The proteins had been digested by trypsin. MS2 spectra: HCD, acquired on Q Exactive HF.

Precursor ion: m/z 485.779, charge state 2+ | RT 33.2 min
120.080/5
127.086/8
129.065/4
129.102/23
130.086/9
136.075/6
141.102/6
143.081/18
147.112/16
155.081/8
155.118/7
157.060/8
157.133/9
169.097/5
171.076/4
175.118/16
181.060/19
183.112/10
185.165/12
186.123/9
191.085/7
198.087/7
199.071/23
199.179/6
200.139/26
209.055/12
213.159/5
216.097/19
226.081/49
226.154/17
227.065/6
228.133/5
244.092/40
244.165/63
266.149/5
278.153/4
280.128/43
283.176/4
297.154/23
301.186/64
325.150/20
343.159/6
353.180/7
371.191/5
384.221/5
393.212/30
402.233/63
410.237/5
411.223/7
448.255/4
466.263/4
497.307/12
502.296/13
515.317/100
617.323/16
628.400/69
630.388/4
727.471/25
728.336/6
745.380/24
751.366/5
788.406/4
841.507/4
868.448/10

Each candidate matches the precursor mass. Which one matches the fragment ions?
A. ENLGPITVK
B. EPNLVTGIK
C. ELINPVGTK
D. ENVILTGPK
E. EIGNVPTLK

Choice D, ENVILTGPK. Tally of matched b and y ions: 4 for A, 2 for B, 2 for C, 10 for D and 2 for E.

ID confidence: high, 99%
Matched peaks: {"y(5)": 515.32, "y(6)": 628.40, "y(3)": 301.19, "y(2)": 244.17, "y(4)": 402.23, "b(2)-H2O": 226.08, "b(2)": 244.09, "y(7)": 727.47, "y(1)-H2O": 129.10, "b(3)-H2O": 325.15, "a(2)": 216.10, "y(2)-H2O": 226.15, "y(1)": 147.11, "y(5)-H2O": 497.31, "int VI-CO": 185.17, "y(1)-NH3": 130.09, "int GP": 155.08, "int GP-CO": 127.09, "b(3)": 343.16, "b(2)-NH3": 227.07, "y(4)-H2O": 384.22, "int VI": 213.16, "y(8)": 841.51, "y(3)-H2O": 283.18}